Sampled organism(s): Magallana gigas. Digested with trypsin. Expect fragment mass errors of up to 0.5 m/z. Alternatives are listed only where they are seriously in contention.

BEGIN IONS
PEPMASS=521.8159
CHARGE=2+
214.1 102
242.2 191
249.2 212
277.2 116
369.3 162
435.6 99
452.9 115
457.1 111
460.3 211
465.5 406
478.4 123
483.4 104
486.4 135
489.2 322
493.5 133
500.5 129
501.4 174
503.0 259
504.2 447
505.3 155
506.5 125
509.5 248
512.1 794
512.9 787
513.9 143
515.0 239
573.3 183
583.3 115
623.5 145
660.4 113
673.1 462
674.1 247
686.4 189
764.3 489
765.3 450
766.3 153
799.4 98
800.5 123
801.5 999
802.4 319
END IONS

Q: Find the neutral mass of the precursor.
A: 1041.617 Da. Working: subtract the proton mass 1.00728 from the m/z, then multiply by 2.

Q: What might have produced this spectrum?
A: LKDLLAQGGK
P(correct): 99%
Competing matches: none close

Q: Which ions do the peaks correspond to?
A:
  214.1 a2
  242.2 b2
  460.3 y5
  465.5 y9^2
  573.3 y6
  583.3 b5
  686.4 y7
  801.5 y8
  802.4 y8 isotope

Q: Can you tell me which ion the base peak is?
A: Identity of m/z 801.5: y8 - the last 8 residues (DLLAQGGK), charge 1+.

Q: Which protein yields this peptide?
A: Prohibitin (A0A8W8K0N9), residues 6 to 15.